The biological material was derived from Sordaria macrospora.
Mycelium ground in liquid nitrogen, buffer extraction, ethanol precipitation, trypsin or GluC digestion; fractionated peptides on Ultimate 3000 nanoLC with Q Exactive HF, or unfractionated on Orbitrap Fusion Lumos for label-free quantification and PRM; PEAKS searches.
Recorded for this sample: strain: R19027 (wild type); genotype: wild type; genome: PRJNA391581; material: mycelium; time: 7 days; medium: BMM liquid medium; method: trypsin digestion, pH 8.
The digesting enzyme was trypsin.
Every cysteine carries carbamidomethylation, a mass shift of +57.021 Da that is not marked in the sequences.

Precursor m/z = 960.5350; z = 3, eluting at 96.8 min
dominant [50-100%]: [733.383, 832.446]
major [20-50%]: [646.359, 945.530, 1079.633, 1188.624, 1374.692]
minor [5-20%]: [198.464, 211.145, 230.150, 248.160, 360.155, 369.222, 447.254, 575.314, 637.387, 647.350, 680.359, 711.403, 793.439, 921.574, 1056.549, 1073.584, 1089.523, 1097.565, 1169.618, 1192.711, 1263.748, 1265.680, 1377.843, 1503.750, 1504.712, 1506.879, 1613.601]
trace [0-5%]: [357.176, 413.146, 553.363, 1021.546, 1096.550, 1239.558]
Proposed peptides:
- LPLTKPSLASALAIEWDQLVSAQQATK - 99%
Modifications: none
Molecular formula: C130H215N33O40
Calculated mass: 2878.5804 Da
Precursor mass error: +1.0 ppm
Backbone bonds with an ion: 17 of 26
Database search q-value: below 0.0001
Protein's organism: Sordaria macrospora
Peak annotations: {"b2": 211.145, "y2-18": 230.150, "y2": 248.160, "internal DQL": 357.176, "y4": 447.254, "b5": 553.363, "y5": 575.314, "y6": 646.359, "y7": 733.383, "y8": 832.446, "b9": 921.574, "y9": 945.530, "y10-17": 1056.549, "y10": 1073.584, "b11": 1079.633, "y11": 1188.624, "b12": 1192.711, "b13": 1263.748, "y12": 1374.692, "y13": 1503.750}